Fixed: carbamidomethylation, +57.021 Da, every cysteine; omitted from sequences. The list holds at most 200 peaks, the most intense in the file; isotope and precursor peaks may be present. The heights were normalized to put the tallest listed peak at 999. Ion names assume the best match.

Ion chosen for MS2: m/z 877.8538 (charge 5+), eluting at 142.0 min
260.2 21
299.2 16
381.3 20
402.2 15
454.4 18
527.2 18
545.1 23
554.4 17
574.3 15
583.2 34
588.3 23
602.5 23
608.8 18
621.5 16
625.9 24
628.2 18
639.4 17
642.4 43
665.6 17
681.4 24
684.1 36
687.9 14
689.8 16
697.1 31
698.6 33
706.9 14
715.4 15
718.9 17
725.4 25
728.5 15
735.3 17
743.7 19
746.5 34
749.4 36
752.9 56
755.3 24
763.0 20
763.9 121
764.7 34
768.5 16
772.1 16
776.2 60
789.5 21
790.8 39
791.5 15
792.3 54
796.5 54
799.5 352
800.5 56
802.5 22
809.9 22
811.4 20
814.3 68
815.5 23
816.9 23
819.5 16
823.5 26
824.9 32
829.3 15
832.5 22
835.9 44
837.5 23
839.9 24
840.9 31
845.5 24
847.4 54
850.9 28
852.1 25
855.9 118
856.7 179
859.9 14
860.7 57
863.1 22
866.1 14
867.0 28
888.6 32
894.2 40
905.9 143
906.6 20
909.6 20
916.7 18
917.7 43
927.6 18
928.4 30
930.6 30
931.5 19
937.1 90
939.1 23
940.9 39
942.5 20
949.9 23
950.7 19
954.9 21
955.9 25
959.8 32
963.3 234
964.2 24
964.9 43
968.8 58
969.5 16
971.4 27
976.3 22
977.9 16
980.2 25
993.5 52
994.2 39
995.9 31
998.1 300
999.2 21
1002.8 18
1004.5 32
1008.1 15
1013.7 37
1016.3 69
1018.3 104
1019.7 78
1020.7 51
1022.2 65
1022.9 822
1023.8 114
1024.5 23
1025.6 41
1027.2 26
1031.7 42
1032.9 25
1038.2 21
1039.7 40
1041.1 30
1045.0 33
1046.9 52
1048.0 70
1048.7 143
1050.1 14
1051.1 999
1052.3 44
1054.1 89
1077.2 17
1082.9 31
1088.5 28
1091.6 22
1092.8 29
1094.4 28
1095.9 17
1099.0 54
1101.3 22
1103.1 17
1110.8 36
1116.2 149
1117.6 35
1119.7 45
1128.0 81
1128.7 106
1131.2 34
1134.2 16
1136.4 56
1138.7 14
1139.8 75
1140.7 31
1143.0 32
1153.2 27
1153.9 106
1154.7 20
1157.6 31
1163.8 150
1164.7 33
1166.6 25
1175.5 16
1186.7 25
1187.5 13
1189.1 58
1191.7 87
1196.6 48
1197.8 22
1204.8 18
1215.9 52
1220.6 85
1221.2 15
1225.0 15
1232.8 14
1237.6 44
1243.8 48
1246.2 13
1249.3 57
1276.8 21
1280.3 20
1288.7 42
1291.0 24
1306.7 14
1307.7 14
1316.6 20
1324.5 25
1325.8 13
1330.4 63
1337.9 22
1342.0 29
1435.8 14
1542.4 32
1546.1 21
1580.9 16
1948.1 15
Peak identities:
799.5 y14(2+)
963.3 y17(2+)
1163.8 y21(2+)
1116.2 y30(3+)
905.9 y16(2+)
763.9 y13(2+)
855.9 y15(2+)
1153.9 y31(3+)
1054.1 y28(3+)
1191.7 y32(3+)
1220.6 y22(2+)
1128.0 y20(2+)
814.3 b8
583.2 y5
1186.7 y10
815.5 b8 M+1
1276.8 y23(2+)
Possible peptides: {"GQIVDETALIDALDNK(+8.01)EILACGLDVLANEPIDHTHPLMGR(+10.01)": "98%"}
Formula: C176[13C]12H308N46[15N]6O63S2 | Theoretical neutral mass: 4384.2162 Da | Bonds covered: 15 of 39 | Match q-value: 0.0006 | Protein match: D-isomer specific 2-hydroxyacid dehydrogenase (NWMN_0801, A0A0H3KBQ5) | Residues: 238-277 | Stretches of unproven order: G1-A8, D11-A12, L13-E17, C21-L23, N28-P30, I31-H35, P36-R40

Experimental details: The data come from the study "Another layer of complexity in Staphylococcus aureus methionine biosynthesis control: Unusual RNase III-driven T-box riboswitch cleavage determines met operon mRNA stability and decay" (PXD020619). The sample was taken from Staphylococcus aureus subsp. aureus str. Newman. Enzyme used for proteolysis: trypsin. Note that fragmentation was by CID. Fragment masses are of low resolution, good to about 0.5 m/z.